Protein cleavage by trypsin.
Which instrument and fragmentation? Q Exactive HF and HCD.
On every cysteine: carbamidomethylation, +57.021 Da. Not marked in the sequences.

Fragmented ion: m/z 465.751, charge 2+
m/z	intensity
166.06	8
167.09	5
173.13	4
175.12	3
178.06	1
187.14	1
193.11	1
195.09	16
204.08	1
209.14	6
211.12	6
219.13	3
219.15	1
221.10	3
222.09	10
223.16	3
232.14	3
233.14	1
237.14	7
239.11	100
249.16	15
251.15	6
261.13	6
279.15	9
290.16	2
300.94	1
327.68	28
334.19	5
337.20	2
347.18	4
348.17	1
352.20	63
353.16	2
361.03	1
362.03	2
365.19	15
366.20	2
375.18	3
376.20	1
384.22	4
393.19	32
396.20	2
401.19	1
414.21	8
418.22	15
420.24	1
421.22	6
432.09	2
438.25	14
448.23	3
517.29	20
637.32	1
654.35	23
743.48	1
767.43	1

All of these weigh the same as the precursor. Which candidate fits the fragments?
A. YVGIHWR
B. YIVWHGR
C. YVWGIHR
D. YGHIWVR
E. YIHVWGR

Answer: E
b and y ion matches: 3 for A, 6 for B, 3 for C, 3 for D and 9 for E.

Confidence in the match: very high, 99%
Marked peaks:
- 327.68: y5++
- 654.35: y5
- 517.29: y4
- 249.16: a2
- 418.22: y3
- 414.21: b3
- 384.22: y6++
- 175.12: y1
- 232.14: y2
- 396.20: b3-H2O
- 637.32: y5-NH3
- 401.19: y3-NH3
- 767.43: y6